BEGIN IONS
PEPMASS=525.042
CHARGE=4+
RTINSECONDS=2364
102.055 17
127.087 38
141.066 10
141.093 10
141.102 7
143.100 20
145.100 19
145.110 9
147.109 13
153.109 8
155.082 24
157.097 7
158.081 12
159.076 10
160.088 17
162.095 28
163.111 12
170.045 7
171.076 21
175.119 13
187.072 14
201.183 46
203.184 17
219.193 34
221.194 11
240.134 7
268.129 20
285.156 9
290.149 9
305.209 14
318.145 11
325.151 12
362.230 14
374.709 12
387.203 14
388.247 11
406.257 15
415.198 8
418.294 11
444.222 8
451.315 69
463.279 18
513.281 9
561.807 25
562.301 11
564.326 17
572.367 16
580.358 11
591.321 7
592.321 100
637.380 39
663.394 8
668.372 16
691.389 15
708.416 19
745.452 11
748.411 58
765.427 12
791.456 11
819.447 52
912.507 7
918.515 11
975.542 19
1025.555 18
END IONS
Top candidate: (+304.21)-TGEVGAVGPP(+15.99)GFAGEK(+304.21) - highly likely
PTMs: an iTRAQ 8-plex tag on the N-terminus, oxidation on P10 and an iTRAQ 8-plex tag on K16
Elemental formula: C79[13C]14H149N23[15N]2O29
Theoretical neutral mass: 2096.1363 Da
Backbone bonds with an ion: 14 of 15
Protein: Collagen alpha-2(I) chain (COL1A2, P08123)
Peak identities:
- 102.055: Imm-E
- 127.087: int(GP-CO)
- 155.082: int(GP)
- 157.097: int(VG)
- 159.076: int(GE-CO)
- 171.076: int(P(+15.99)G)
- 187.072: int(GE)
- 268.129: int(GPP(+15.99))
- 285.156: int(GAVG)
- 305.209: tag ion
- 318.145: int(P(+15.99)GF)
- 325.151: int(GPP(+15.99)G)
- 406.257: b1
- 415.198: int(PP(+15.99)GF)
- 451.315: y1
- 463.279: b2
- 513.281: y7^2+
- 561.807: y8^2+
- 564.326: a3
- 580.358: y2
- 592.321: b3
- 637.380: y3
- 663.394: a4
- 691.389: b4
- 708.416: y4
- 748.411: b5
- 791.456: a6
- 819.447: b6
- 912.507: y6
- 918.515: b7
- 975.542: b8
- 1025.555: y7

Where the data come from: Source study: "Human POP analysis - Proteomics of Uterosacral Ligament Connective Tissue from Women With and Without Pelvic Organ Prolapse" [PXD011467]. The sample comes from Homo sapiens. Conditions of this sample: material: uterosacral ligament connective tissue. Proteolysis: trypsin. Spectra from Q Exactive.